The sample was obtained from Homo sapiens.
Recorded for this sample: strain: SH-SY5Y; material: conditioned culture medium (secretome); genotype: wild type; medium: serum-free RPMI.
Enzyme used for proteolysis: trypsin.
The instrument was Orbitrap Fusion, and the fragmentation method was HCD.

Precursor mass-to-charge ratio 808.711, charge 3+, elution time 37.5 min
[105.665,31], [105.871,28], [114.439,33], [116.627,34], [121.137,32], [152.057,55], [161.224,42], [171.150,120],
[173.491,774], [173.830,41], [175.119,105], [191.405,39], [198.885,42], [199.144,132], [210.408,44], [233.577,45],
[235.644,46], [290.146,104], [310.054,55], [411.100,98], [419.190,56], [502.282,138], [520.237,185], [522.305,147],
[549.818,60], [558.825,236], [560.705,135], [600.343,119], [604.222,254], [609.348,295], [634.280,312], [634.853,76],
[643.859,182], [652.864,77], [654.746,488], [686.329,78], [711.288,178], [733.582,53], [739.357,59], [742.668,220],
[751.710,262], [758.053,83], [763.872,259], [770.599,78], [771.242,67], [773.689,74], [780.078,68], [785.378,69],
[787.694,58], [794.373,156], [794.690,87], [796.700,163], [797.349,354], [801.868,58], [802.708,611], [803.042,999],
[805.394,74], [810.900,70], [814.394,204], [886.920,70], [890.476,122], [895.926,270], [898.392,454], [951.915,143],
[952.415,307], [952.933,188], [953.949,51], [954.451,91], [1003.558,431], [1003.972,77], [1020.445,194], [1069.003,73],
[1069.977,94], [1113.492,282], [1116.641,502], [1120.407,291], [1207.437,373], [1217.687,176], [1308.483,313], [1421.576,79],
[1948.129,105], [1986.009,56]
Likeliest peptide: VVSVHPGDVLITSC[Cysteinyl]TYNTEDR (strong)
Mods: cysteinylation on C14 | Calculated mass: 2423.1097 Da | Matched intensity: 75% | Cleavages seen: 16 of 20 | From protein: Dopamine beta-hydroxylase (DBH, P09172) | Neutral mass: 2423.111 Da | Residues whose order the peaks leave open: P6-V9
Assigned peaks:
171.150,a2
175.119,y1
199.144,b2
290.146,y2
310.054,internal SC[Cysteinyl]
411.100,internal TSC[Cysteinyl]
419.190,y3
502.282,b10^2
520.237,y4
522.305,b5
549.818,b11-H2O^2
558.825,b11^2
560.705,y8^2
600.343,b12-H2O^2
604.222,y9^2
609.348,b12^2
634.280,y5
643.859,b13-H2O^2
652.864,b13^2
654.746,y10^2
711.288,y11^2
742.668,y19^3
763.872,b14^2
797.349,y6
802.708,precursor-H2O^3
803.042,precursor-NH3^3
805.394,b15-H2O^2
814.394,b15^2
886.920,b16-H2O^2
890.476,b9
895.926,b16^2
898.392,y7
951.915,y16^2
952.415,y16^2 M+1
1003.558,b10
1020.445,y17^2
1069.977,y18^2
1113.492,y19^2
1116.641,b11
1120.407,y8
1207.437,y9
1217.687,b12
1308.483,y10
1421.576,y11